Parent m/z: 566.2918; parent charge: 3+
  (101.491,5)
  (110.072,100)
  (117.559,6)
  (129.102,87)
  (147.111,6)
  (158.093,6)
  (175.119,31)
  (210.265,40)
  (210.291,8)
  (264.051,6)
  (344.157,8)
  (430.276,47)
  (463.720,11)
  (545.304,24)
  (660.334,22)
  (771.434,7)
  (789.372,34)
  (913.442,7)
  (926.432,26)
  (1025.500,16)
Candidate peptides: {"KTNQTVVHEDN(deam)AAIR": "99%"}
PTMs: deamidation on N11
Calculated mass: 1695.8540 Da
Mass error: -0.3 ppm
Intensity explained: 67%
Bonds covered: 7 of 14
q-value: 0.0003
From protein: Large ribosomal subunit protein uL30 (rpmD, P19947)
Species: Bacillus subtilis
Neutral mass: 1695.854 Da
Stretches of unproven order: K1-V6, A12-I14
Marked peaks: {"110.072": "H immonium", "430.276": "y4", "789.372": "y7", "175.119": "y1", "926.432": "y8", "545.304": "y5", "660.334": "y6", "1025.500": "y9", "463.720": "y8^2", "344.157": "TNQ internal", "771.434": "b7", "158.093": "y1-NH3"}

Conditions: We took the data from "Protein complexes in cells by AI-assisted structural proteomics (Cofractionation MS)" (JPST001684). The sample was prepared from Bacillus subtilis subsp. subtilis str. 168. The peptides result from digestion with trypsin. Spectra were acquired on Q Exactive.